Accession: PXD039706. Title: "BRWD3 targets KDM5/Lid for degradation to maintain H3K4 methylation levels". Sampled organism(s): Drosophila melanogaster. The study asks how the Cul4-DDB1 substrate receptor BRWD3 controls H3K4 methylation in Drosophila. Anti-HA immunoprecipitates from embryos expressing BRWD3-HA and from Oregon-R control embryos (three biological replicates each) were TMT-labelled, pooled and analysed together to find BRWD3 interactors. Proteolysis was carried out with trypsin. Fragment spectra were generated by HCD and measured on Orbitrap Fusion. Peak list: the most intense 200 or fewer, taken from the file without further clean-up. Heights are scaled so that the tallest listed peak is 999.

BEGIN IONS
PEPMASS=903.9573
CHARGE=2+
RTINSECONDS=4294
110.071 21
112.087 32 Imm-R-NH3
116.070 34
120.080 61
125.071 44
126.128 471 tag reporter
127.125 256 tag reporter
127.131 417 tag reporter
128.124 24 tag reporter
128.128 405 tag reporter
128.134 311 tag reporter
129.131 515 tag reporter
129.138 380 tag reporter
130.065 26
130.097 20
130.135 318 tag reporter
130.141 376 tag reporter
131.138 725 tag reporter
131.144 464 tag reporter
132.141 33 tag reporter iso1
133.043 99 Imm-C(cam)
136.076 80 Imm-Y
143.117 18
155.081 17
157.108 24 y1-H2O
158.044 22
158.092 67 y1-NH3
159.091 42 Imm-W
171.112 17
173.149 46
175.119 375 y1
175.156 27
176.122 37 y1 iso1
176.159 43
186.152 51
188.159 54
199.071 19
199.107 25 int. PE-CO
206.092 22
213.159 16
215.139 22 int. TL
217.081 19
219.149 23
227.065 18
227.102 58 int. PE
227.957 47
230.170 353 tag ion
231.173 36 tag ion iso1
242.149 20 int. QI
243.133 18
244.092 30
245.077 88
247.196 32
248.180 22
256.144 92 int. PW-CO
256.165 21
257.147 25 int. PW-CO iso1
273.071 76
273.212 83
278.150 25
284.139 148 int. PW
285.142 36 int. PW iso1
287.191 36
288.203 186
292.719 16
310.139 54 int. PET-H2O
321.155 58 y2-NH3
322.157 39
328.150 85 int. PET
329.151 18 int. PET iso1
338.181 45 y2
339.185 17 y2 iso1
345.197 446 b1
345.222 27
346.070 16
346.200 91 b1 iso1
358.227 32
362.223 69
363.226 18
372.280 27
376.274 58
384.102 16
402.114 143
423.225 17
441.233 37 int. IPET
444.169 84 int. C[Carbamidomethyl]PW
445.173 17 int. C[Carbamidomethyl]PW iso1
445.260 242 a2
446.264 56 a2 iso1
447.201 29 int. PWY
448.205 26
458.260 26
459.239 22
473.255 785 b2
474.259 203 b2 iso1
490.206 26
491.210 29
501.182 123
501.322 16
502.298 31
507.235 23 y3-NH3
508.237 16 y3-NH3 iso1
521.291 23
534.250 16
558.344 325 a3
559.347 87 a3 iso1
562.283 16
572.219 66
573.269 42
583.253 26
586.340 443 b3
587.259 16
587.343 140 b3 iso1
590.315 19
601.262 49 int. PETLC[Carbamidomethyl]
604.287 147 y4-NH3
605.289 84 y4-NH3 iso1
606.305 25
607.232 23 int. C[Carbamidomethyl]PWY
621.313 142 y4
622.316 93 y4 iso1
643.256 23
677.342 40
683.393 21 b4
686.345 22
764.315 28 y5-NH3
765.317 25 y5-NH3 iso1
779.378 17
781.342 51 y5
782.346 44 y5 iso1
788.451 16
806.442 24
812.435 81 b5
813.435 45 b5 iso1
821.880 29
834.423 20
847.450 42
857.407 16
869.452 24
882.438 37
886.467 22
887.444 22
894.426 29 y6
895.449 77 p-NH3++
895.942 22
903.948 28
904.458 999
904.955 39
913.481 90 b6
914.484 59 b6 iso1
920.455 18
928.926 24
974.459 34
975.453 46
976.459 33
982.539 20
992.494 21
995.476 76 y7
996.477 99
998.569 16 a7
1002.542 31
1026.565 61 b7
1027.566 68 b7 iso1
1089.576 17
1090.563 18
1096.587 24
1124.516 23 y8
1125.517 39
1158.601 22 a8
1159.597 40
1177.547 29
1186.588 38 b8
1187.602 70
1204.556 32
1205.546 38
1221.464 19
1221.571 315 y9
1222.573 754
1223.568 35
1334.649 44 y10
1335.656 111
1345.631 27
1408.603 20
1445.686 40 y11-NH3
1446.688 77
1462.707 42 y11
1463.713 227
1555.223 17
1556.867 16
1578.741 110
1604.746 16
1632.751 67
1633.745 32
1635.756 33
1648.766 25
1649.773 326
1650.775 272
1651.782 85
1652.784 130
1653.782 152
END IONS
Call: [TMT6plex]-DQIPETLC[Carbamidomethyl]PWYR
ID confidence: 99%
Monoisotopic mass: 1805.8973 Da; Mass error: +1.5 ppm; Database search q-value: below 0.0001; Protein match: Elongation factor 1 alpha-like factor (eRF3, P91944); Position in protein: 392-403; Precursor neutral mass: 1805.900 Da; Order not fixed by the main ion series: P9-W10